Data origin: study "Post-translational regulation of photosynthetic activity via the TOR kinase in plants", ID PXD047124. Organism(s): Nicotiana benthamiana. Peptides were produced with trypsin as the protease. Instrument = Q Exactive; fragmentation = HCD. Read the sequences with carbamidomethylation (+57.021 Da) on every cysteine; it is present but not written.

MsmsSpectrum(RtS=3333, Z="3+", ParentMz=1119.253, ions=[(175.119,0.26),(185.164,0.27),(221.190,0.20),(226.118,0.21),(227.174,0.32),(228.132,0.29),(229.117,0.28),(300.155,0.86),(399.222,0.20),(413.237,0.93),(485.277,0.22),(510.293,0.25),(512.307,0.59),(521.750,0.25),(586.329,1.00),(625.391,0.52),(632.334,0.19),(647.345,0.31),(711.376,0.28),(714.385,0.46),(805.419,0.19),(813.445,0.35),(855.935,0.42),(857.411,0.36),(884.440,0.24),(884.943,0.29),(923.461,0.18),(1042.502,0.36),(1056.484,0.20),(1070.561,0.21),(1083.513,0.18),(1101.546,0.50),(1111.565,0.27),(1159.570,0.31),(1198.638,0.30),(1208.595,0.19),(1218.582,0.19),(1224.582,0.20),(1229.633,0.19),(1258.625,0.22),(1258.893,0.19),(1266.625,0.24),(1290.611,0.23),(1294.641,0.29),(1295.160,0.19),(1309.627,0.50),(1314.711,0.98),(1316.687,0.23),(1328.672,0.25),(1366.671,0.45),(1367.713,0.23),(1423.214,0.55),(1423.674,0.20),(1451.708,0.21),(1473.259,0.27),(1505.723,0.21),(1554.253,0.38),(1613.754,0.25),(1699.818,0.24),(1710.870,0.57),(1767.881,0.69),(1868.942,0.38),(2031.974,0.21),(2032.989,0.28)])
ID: ADLLVLLSDVDGLYTGPPSDPQSELIHTYVK, probability 90%
Bonds covered: 14 of 30 | Neutral mass: 3354.737 Da | Residues the ladder does not order: A1-L3, S8-D9, V10-D11, G12-L13, P17-D20, P21-I26, T28-K31
Marked peaks: y4 = 510.293 | y5 = 647.345 | y11 = 1314.711 | y15 = 1710.870 | y15 2+ = 855.935 | y16 = 1767.881 | y16 2+ = 884.440 | y17 = 1868.942 | y18 = 2031.974 | y20 2+ = 1101.546 | y22 2+ = 1208.595 | y24 2+ = 1309.627 | b3 = 300.155 | b4 = 413.237 | b5 = 512.307 | b6 = 625.391 | y16 2+ M+1 = 884.943 | y18 M+1 = 2032.989